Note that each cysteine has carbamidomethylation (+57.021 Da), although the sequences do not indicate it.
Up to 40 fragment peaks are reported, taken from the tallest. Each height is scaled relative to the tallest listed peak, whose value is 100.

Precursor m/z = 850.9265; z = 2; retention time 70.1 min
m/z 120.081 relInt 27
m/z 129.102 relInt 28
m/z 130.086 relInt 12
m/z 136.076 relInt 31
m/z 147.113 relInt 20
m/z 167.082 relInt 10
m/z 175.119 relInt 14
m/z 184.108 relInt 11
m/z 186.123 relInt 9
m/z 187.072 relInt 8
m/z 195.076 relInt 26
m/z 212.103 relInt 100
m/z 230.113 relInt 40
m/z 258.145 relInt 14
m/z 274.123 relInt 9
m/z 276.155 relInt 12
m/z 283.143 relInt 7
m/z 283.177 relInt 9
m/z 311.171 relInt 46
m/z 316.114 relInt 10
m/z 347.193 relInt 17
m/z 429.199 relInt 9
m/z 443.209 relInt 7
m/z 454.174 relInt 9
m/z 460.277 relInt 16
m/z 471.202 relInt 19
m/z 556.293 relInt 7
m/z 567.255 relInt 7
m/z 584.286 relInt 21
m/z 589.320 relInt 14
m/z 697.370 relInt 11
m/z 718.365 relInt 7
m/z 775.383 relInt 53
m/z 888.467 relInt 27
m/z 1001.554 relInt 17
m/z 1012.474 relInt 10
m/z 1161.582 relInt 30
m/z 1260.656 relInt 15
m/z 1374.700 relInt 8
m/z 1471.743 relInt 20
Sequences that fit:
#1 TQPNVCLIGEELAEK: 0.99
Calculated monoisotopic mass: 1699.8451 Da
Mass error: -3.9 ppm
Matched intensity: 76%
Bonds covered: 13 of 14
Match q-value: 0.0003
Protein's organism: Treponema denticola
Observed mass: 1699.838 Da
Peaks accounted for: y1-H2O = 129.102 | y1-NH3 = 130.086 | y1 = 147.113 | internal GE = 187.072 | b2-H2O = 212.103 | b2 = 230.113 | y2-H2O = 258.145 | internal CL = 274.123 | y2 = 276.155 | internal PNV = 311.171 | internal GEE = 316.114 | y3 = 347.193 | internal IGEE = 429.199 | y4 = 460.277 | internal PNVC = 471.202 | internal PNVCL = 584.286 | y5 = 589.320 | internal PNVCLI = 697.370 | y6 = 718.365 | y7 = 775.383 | y8 = 888.467 | y9 = 1001.554 | y10 = 1161.582 | y11 = 1260.656 | y12 = 1374.700 | y13 = 1471.743

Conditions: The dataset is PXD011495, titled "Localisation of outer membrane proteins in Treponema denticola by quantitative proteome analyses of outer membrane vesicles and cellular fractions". The sample is from Treponema denticola ATCC 35405. Recorded for this sample: strain: ATCC 35405. Digestion of the proteins employed trypsin. Instrument of acquisition: Q Exactive.